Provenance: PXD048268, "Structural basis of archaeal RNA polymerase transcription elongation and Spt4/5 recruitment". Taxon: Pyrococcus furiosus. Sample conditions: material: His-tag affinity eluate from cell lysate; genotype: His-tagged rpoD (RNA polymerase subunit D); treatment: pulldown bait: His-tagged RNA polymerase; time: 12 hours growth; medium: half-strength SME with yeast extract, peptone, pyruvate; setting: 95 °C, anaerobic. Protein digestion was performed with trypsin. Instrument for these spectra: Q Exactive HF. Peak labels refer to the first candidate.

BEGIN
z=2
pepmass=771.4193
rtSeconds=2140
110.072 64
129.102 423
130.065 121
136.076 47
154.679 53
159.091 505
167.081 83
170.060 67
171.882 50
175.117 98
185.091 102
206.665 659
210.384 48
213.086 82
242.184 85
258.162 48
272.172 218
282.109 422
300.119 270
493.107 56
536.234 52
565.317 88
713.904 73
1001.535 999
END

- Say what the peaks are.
  136.076 is immonium Y, 175.117 is y1+, 185.091 is a2+, 213.086 is b2+, 242.184 is LK internal, 272.172 is y2+, 282.109 is b3-H2O+, 300.119 is b3+, 565.317 is y9++, 713.904 is y12++, 1001.535 is y8+

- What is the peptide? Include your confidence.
  DPSLKPYINLEPR
Probability correct: 0.99

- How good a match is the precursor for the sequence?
  The calculated m/z is 771.4197, so the error is -0.6 ppm.

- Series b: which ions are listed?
  b2 and b3.

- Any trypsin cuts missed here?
  None were missed.

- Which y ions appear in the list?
  y1, y2, y8, y9 and y12.